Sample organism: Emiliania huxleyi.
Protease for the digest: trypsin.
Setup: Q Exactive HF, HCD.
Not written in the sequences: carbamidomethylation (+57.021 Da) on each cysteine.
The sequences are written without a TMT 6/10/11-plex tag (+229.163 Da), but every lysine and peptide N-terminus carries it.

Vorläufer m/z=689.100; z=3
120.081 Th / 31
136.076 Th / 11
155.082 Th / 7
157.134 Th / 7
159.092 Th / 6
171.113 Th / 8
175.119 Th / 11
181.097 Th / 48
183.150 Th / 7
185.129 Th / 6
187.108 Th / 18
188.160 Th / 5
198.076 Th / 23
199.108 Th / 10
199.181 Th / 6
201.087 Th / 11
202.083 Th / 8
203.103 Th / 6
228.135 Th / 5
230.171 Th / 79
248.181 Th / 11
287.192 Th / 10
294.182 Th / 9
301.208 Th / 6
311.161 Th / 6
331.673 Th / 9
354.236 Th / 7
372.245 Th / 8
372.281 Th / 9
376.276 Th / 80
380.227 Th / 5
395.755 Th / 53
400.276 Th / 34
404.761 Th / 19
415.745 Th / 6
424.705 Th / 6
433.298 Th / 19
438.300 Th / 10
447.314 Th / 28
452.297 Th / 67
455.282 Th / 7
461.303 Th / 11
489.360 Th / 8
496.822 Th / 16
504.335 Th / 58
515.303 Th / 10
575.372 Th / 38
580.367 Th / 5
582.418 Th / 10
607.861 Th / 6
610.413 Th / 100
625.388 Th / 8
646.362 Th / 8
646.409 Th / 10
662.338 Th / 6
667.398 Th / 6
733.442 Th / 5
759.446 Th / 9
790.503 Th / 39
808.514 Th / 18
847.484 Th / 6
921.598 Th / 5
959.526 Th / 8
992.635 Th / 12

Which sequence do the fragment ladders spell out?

Neutral precursor mass: 2064.278 Da, from m/z 689.100 at charge 3+.

Starting from water plus a proton (19.018), the y series reads from the C-terminus:
y1 376.276: +357.258 = K(+229.16)
y2 447.314: +71.038 = A
y3 504.335: +57.021 = G
y4 575.372: +71.037 = A
y5 646.409: +71.037 = A
y6 733.442: +87.033 = S
y7 847.484: +114.042 = N
Intact peptide (MH+) less the final y ion: 1217.80 = a gap, left open

We read the b series from the N-terminus, starting from a proton (1.007):
b1 287.192: +286.185 = G with the terminal +229.16
b2 400.276: +113.084 = L/I
b4 610.413: +210.137 = a gap consistent with L/I + P
b6 808.514: +198.101 = a gap consistent with P + T
b7 921.598: +113.084 = L/I
b8 992.635: +71.037 = A

Given the precursor mass, the b ion at 992.635 and the y ion at 847.484 break bonds that are 226.17 apart: perhaps L/I + L/I

So far the sequence reads GL<gap 210.137><gap 198.101>LA<gap 226.17>NSAAGAK, with masses in place of the unread parts. Any L could be I.

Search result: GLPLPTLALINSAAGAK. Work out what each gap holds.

- PL: calculated 210.137, observed 210.137
- PT: calculated 198.100, observed 198.101
- LI: calculated 226.168, observed 226.17
Peptide mass: 2064.271 Da (calculated).

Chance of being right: 99%
Fragment annotation:
| m/z | ion |
|---|---|
| 157.13 | internal-LA-CO |
| 171.11 | internal-PT-CO |
| 181.10 | internal-PT-H2O |
| 185.13 | internal-LA |
| 199.11 | internal-PT |
| 202.08 | internal-NS |
| 228.14 | internal-IN |
| 230.17 | tag ion |
| 287.19 | b1 |
| 372.28 | a2 |
| 376.28 | y1 |
| 400.28 | b2 |
| 447.31 | y2 |
| 504.34 | y3 |
| 575.37 | y4 |
| 582.42 | a4 |
| 610.41 | b4 |
| 646.41 | y5 |
| 733.44 | y6 |
| 790.50 | b6-H2O |
| 808.51 | b6 |
| 847.48 | y7 |
| 921.60 | b7 |
| 992.64 | b8 |